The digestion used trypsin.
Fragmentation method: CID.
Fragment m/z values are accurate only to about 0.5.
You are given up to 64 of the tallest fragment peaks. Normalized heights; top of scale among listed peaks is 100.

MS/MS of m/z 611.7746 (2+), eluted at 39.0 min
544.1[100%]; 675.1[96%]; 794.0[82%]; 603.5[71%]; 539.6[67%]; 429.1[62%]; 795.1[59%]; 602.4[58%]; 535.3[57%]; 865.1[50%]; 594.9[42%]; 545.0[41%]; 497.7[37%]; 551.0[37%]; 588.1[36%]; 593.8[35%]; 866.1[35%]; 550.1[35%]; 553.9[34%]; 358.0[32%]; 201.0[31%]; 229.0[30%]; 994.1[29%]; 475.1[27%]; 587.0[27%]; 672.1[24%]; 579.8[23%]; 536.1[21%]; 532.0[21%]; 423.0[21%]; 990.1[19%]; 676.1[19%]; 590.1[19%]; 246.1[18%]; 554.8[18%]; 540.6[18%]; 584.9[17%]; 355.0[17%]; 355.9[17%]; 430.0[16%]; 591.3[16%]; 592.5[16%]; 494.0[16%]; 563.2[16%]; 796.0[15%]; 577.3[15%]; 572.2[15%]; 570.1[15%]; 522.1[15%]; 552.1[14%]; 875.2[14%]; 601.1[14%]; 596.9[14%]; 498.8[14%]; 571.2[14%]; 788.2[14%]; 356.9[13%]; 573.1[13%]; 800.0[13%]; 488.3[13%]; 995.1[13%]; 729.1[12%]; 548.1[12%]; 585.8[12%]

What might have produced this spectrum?
DLEAWGGAM(ox)EK (confidence 99%)

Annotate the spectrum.
y3: 423.0
y4: 494.0
y5: 551.0
y7: 794.0
y8: 865.1
y9: 994.1
y9^2: 497.7
b2: 229.0
b3: 358.0
b4: 429.1
b6: 672.1
b7: 729.1
b8: 800.0
y6-H2O: 590.1
a2: 201.0
precursor-H2O^2: 602.4
b4 iso1: 430.0
y5 iso1: 552.1
y8 iso1: 866.1
y9 iso1: 995.1

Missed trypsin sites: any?
None were missed.

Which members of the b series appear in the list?
b2, b3, b4, b6, b7 and b8.

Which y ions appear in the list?
y3, y4, y5, y7, y8 and y9.